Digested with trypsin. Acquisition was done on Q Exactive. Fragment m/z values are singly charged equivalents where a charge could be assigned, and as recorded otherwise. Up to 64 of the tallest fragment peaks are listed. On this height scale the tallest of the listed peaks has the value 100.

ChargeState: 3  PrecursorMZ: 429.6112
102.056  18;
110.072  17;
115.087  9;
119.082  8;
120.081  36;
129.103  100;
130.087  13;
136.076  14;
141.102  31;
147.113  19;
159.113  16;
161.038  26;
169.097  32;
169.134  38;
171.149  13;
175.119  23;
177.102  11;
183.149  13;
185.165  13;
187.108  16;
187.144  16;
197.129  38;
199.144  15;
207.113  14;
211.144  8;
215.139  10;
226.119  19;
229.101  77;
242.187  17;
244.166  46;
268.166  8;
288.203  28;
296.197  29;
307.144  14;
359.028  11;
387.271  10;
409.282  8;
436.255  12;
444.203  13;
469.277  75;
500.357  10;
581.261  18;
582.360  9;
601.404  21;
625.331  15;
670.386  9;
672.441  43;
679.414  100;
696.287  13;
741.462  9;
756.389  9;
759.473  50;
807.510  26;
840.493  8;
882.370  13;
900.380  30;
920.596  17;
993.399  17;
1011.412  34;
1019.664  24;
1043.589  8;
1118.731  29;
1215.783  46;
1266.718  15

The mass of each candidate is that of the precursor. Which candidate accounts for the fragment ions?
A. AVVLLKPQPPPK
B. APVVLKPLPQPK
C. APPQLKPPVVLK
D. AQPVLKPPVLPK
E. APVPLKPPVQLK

(B)
Matching the b and y ions to the spectrum gives 3 for A, 12 for B, 4 for C, 3 for D and 7 for E.

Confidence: 99%
Explained peaks:
y(1)	147.113
y(2)	244.166
y(4)	469.277
y(5)	582.360
y(6)	679.414
y(7)	807.510
y(8)	920.596
y(9)	1019.664
y(10)	1118.731
y(11)	1215.783
b(2)	169.097
b(3)	268.166
y(1)-H2O	129.103
y(1)-NH3	130.087
b(6)-NH3 2+	296.197
a(2)	141.102
int PVVL	409.282
int PLPQ	436.255